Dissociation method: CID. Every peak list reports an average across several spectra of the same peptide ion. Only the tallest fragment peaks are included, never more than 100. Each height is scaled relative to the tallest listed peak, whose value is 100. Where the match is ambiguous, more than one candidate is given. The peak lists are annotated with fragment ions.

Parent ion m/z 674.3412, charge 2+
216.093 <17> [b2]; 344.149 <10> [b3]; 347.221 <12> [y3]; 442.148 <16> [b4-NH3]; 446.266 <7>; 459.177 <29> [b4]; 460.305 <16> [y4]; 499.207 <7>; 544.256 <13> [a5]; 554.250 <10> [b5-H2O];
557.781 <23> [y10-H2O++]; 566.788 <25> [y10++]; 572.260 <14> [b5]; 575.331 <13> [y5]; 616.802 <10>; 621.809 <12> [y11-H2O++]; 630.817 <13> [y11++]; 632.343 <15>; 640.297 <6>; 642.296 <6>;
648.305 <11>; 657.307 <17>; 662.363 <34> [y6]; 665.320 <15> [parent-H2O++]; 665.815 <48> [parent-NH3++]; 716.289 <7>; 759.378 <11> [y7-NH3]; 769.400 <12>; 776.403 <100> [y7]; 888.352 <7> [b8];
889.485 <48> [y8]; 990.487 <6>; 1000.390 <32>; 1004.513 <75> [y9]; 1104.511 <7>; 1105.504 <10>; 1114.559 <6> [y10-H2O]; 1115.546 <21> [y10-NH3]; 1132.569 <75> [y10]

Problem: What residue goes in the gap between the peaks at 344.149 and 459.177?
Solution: The gap amounts to 115.028; the matching residue is aspartate (D) at residue mass 115.027.

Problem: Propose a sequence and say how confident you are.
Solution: SQQDINSDLSIK
Confidence: high, 99%

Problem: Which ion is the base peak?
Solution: mz=776.403; ion=y7; description=the last 7 residues (NSDLSIK), charge 1+

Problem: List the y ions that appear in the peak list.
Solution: y3, y4, y5, y6, y7, y8, y9, y10 and y11.

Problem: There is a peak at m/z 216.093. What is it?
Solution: The peak at m/z 216.093 is the ion b2, which here means the first 2 residues (SQ), charge 1+.

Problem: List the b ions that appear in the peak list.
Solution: b2, b3, b4, b5 and b8.